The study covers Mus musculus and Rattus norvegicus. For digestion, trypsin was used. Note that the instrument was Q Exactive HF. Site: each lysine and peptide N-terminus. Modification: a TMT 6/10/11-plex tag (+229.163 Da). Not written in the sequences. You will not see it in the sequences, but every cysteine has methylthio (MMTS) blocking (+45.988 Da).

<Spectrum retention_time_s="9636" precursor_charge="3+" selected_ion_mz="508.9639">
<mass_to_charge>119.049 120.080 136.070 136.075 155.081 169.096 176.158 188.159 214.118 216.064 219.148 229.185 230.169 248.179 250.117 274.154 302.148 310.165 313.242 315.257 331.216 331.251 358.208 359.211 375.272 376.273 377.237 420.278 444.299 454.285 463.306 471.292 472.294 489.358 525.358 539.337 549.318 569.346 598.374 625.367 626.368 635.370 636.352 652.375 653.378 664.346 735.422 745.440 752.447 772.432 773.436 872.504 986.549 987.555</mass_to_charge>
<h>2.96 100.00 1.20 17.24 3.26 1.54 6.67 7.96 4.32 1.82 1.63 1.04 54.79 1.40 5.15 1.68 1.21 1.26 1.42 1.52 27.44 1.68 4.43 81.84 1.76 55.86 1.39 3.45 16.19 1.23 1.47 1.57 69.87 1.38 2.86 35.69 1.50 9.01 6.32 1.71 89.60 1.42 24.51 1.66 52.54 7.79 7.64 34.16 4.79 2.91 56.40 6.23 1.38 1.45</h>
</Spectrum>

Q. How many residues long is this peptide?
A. It has 9 residues.

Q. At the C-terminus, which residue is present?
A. K = lysine.

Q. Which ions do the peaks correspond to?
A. 376.273 y1 +K | 539.337 y2 +Y | 653.378 y3 +N | 752.447 y4 +V | 359.211 b1 +E | 472.294 b2 +L | 569.346 b3 +P | 626.368 b4 +G | 773.436 b5 +F | 872.504 b6 +V | 986.549 b7 +N | 635.370 y3-H2O | 636.352 y3-NH3 | 735.422 y4-NH3 | 454.285 b2-H2O | 331.216 a1 | 444.299 a2 | 598.374 a4 | 745.440 a5 | 155.081 internal PG | 214.118 internal VN | 302.148 internal PGF | 120.080 immonium F | 136.075 immonium Y | 230.169 whole tag | 987.555 b7 isotope

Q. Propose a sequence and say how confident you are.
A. ELPGFVNYK
Probability: 0.99
Also possible: nothing close

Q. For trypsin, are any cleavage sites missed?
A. None were missed.

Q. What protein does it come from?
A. Interferon-induced GTP-binding protein Mx2 (Mx2, Q9WVP9, Mus musculus), residues 437 to 445 (other genes whose proteins hold it: 3).

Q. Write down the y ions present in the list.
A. y1, y2, y3 and y4.

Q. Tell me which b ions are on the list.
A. b1, b2, b3, b4, b5, b6 and b7.